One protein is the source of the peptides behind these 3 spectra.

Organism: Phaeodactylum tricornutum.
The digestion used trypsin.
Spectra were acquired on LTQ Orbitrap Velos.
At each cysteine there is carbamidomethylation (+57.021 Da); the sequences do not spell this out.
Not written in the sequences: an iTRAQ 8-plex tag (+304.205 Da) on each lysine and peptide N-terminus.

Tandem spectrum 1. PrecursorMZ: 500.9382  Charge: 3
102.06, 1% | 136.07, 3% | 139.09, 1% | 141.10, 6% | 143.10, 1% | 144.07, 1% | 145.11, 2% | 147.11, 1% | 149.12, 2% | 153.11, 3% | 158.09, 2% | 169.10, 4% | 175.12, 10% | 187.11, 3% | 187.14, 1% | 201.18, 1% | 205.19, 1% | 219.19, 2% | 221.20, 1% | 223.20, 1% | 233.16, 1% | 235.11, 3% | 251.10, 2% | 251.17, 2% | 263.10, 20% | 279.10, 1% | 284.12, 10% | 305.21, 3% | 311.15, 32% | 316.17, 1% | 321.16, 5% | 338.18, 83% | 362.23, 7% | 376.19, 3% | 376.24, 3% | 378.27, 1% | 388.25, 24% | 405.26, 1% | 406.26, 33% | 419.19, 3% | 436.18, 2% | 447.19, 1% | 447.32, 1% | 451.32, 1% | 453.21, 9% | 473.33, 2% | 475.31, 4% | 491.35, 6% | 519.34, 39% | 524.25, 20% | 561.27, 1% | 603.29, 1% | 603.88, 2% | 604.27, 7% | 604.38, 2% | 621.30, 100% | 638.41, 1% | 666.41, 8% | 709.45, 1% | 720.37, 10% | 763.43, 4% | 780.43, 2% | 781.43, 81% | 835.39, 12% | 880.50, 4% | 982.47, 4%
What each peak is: y1 (175.12), y2 (338.18), y3 (453.21), y4 (524.25), y5 (621.30), y5²⁺ (311.15), y6 (720.37), y7 (835.39), y8 (982.47), b1 (406.26), b2 (519.34), b3 (666.41), b4 (781.43), b5 (880.50), y1-NH3 (158.09), y2-NH3 (321.16), y3-NH3 (436.18), y5-NH3 (604.27), b4-H2O (763.43), a1 (378.27), a2 (491.35), a3 (638.41), internal PA-CO (141.10), internal PA (169.10), internal FD-CO (235.11), internal DY-CO (251.10), internal FD (263.10), internal DY (279.10), internal PAD (284.12), internal IFD (376.19), internal PADY (447.19), immonium Y (136.07)
Assignment: TIFDVPADYR (99%)

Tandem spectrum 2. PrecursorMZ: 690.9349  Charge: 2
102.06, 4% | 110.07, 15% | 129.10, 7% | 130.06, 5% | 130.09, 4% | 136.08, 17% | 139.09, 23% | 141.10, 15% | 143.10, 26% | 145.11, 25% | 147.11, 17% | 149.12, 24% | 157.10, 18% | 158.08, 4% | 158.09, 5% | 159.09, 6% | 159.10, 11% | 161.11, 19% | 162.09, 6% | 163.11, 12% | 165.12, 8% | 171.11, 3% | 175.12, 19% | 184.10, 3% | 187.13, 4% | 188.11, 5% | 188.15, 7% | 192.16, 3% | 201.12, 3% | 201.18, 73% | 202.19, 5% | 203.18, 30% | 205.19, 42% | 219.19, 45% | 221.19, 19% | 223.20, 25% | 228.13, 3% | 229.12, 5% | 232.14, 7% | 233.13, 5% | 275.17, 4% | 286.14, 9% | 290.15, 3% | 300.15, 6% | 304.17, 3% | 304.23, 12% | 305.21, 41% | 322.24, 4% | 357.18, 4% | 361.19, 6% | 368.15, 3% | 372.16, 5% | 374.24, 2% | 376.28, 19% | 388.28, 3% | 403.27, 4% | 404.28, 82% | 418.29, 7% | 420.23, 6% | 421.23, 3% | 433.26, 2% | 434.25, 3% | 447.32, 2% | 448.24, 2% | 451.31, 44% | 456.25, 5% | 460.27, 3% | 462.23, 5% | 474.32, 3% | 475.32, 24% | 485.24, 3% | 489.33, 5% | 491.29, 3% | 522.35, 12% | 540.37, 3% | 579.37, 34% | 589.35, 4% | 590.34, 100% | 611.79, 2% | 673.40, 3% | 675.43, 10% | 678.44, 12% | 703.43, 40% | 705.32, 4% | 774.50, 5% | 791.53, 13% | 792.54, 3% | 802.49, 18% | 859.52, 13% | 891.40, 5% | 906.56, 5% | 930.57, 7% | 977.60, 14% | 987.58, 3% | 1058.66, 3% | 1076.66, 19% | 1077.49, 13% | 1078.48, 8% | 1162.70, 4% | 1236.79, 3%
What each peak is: y1 (451.31), y2 (522.35), y3 (579.37), y4 (678.44), y5 (791.53), y6 (906.56), y7 (977.60), b1 (404.28), b2 (475.32), b3 (590.34), b4 (703.43), b5 (802.49), b6 (859.52), b7 (930.57), y5-NH3 (774.50), a2 (447.32), a4 (675.43), internal VGA (228.13), internal ADL (300.15), tag ion (305.21)
Assignment: VADLVGAK (99%)

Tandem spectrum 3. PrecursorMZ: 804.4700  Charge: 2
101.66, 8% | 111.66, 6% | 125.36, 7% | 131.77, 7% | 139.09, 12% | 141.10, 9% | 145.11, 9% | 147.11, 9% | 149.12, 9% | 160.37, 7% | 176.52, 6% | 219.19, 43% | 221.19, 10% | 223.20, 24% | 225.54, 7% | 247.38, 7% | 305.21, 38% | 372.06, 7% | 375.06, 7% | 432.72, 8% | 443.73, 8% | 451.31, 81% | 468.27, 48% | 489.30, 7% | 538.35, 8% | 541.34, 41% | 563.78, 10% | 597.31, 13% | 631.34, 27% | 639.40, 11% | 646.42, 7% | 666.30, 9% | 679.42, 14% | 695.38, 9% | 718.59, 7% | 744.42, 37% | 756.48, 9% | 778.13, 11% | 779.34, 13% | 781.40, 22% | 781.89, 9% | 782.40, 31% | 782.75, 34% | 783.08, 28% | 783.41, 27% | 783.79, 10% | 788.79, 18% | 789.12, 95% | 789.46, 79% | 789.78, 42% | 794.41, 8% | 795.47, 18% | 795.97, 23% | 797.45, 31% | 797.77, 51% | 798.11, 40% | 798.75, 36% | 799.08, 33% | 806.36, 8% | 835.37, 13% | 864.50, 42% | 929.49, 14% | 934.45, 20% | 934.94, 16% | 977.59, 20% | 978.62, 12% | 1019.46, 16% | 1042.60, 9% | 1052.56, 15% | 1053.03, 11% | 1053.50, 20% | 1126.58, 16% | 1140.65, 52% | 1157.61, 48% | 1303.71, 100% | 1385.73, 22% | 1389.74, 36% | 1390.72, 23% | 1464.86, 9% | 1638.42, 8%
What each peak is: y1 (451.31), y3 (679.42), y5 (864.50), y6 (977.59), y6²⁺ (489.30), y7 (1140.65), b1 (468.27), b2 (631.34), b3 (744.42), b5 (929.49), b6 (1042.60), b7 (1157.61), prec-H2O²⁺ (795.47), prec-NH3²⁺ (795.97), tag ion (305.21)
Assignment: YYIGQLDK (99%)

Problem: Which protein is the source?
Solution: Nitrate reductase (Q5EZ46).

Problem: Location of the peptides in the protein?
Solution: TIFDVPADYR (74-83), VADLVGAK (428-435), YYIGQLDK (603-610).

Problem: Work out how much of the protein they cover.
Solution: In residues: 26 of 910, or 3%.